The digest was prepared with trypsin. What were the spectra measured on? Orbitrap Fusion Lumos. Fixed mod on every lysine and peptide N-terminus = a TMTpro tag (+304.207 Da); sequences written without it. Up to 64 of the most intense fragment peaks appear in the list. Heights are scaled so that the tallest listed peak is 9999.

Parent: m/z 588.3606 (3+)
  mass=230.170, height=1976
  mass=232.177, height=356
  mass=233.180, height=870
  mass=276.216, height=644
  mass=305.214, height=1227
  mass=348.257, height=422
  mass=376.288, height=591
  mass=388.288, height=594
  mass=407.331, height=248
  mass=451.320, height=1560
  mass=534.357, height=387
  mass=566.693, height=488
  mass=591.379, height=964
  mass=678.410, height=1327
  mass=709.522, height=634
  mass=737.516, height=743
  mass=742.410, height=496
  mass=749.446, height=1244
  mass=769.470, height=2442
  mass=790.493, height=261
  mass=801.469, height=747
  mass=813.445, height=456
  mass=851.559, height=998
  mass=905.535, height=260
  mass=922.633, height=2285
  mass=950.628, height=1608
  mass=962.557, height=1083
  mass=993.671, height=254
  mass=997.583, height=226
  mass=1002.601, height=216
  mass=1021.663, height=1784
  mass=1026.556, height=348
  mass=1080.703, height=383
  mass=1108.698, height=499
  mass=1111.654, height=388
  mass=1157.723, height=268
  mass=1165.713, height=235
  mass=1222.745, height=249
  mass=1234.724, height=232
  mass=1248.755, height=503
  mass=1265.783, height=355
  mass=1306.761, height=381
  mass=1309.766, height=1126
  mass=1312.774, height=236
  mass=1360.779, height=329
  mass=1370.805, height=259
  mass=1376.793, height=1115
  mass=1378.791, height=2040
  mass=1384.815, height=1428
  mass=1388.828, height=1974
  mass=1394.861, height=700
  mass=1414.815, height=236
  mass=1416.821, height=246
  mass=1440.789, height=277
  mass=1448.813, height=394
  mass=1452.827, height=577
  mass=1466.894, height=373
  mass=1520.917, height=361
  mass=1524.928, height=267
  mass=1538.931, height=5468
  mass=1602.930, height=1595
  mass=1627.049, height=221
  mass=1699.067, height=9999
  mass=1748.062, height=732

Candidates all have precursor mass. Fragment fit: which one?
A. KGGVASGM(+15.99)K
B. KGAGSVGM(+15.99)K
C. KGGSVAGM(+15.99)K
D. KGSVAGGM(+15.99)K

Option A.

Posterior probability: 0.99
Marked peaks:
| m/z | ion |
|---|---|
| 305.214 | cleaved tag |
| 451.320 | y1 |
| 534.357 | y2-CH4SO |
| 591.379 | y3-CH4SO |
| 678.410 | y4-CH4SO |
| 709.522 | a1 |
| 737.516 | b1 |
| 742.410 | y4 |
| 749.446 | y5-CH4SO |
| 813.445 | y5 |
| 851.559 | b3 |
| 905.535 | y7-CH4SO |
| 922.633 | a4 |
| 950.628 | b4 |
| 962.557 | y8-CH4SO |
| 993.671 | a5 |
| 1021.663 | b5 |
| 1026.556 | y8 |
| 1080.703 | a6 |
| 1108.698 | b6 |
| 1165.713 | b7 |
| 1248.755 | b8-CH4SO |